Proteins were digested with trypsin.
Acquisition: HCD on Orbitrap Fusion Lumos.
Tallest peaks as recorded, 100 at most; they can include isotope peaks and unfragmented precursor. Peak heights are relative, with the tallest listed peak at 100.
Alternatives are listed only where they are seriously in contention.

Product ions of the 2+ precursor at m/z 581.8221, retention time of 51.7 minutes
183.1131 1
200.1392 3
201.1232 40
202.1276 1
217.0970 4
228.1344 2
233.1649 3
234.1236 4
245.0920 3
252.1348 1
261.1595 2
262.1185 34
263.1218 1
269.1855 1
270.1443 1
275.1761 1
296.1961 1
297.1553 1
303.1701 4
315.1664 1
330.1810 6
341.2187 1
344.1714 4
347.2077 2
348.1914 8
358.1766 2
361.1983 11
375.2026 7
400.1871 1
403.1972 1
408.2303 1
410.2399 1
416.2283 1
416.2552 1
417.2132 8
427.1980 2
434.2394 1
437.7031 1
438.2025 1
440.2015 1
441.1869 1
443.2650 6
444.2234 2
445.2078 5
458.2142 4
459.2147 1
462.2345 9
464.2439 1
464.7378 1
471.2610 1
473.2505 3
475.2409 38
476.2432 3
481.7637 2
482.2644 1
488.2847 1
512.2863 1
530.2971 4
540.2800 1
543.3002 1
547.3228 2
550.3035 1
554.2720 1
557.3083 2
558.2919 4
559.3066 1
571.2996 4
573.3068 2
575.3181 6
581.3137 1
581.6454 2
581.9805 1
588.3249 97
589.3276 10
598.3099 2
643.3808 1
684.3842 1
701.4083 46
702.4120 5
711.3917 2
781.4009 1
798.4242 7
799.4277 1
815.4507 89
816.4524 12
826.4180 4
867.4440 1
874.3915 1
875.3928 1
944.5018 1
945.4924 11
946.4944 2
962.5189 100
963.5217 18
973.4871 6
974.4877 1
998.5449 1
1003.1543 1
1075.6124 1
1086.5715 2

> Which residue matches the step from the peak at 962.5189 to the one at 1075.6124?
Observed 113.0935, residue mass 113.0841, matched to leucine or isoleucine (L/I).

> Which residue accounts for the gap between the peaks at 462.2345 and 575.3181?
The observed gap, 113.0836, agrees with the residue mass of leucine or isoleucine (L/I), 113.0841.

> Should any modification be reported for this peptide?
No, none.

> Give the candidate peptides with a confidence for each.
SLFNILNWR - very high

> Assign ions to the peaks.
b2-H2O 183.1131; int NI-CO 200.1392; b2 201.1232; b2 isotope 202.1276; int NI 228.1344; int LF-CO 233.1649; int FN-CO 234.1236; int LF 261.1595; int FN 262.1185; int FN isotope 263.1218; b3-H2O 330.1810; int NIL 341.2187; y2-NH3 344.1714; b3 348.1914; y2 361.1983; int LFN 375.2026; y6++ 408.2303; a4 434.2394; b4-H2O 444.2234; b4-NH3 445.2078; y3-NH3 458.2142; y3-NH3 isotope 459.2147; b4 462.2345; y7-NH3++ 473.2505; y3 475.2409; y3 isotope 476.2432; y7++ 481.7637; y7++ isotope 482.2644; int LFNI 488.2847; a5 547.3228; b5-H2O 557.3083; b5-NH3 558.2919; y4-NH3 571.2996; prec-NH3++ 573.3068; b5 575.3181; y4 588.3249; y4 isotope 589.3276; y5-NH3 684.3842; y5 701.4083; y5 isotope 702.4120; y6-NH3 798.4242; y6-NH3 isotope 799.4277; y6 815.4507; y6 isotope 816.4524; y7-NH3 945.4924; y7-NH3 isotope 946.4944; y7 962.5189; y7 isotope 963.5217; y8 1075.6124

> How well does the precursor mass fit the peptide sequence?
The theoretical value, m/z 581.8220, yields a relative error of +0.1 ppm.

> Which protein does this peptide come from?
Uncharacterized protein (CTHT_0007790, G0RYT1, Chaetomium thermophilum), residues 92 to 100.

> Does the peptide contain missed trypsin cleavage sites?
Count: 0.